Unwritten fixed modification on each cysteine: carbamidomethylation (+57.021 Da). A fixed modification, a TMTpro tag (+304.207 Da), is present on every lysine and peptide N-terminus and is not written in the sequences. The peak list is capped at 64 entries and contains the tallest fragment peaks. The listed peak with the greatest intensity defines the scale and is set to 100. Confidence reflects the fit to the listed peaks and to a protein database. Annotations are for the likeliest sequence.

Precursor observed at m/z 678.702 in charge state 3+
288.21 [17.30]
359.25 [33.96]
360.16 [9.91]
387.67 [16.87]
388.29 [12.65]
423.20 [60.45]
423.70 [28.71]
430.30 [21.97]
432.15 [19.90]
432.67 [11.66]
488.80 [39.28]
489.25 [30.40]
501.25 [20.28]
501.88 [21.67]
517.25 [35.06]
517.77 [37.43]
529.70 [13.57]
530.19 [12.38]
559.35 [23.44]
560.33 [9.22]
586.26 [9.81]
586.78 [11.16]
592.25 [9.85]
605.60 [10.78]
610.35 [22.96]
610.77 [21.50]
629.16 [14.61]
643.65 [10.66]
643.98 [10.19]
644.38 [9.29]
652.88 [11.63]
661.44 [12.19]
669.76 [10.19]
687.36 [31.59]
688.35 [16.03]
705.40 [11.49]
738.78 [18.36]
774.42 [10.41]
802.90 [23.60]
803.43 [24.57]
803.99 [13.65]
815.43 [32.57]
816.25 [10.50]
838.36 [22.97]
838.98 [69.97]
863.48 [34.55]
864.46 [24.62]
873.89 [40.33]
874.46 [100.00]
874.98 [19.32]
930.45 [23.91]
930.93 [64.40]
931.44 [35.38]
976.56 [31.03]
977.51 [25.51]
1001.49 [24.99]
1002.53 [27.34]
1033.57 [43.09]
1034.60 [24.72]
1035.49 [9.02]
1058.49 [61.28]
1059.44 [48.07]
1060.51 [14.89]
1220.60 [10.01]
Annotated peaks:
288.21 y2
359.25 y3
360.16 y3 M+1
430.30 y4
501.25 y8^2
517.77 b8^2
529.70 y9^2
559.35 y5
560.33 y5 M+1
586.78 y10^2
592.25 b3
610.35 b9^2
687.36 y6
688.35 y6 M+1
705.40 b4
774.42 b5-H2O
802.90 b12^2
815.43 y7
816.25 y7 M+1
838.36 b13^2
863.48 b6
864.46 b6 M+1
873.89 b14^2
930.93 b15^2
976.56 b7
1001.49 y8
1033.57 b8
1034.60 b8 M+1
1058.49 y9
1059.44 y9 M+1
Proposed peptides:
1. GTELSALGWQQEAALR [0.99]
Elemental formula: C83[13C]7H145N23[15N]2O28 | Explained intensity: 50% | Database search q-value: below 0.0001 | Species: Streptomyces formicae | Observed mass: 2033.084 Da

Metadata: Biological source: Streptomyces formicae. Conditions of this sample: material: whole-cell biomass; medium: SFM agar; time: 5 days growth. The proteins had been digested by trypsin. Instrument: Orbitrap Eclipse, CID. Fragment masses are of low resolution, good to about 0.5 m/z.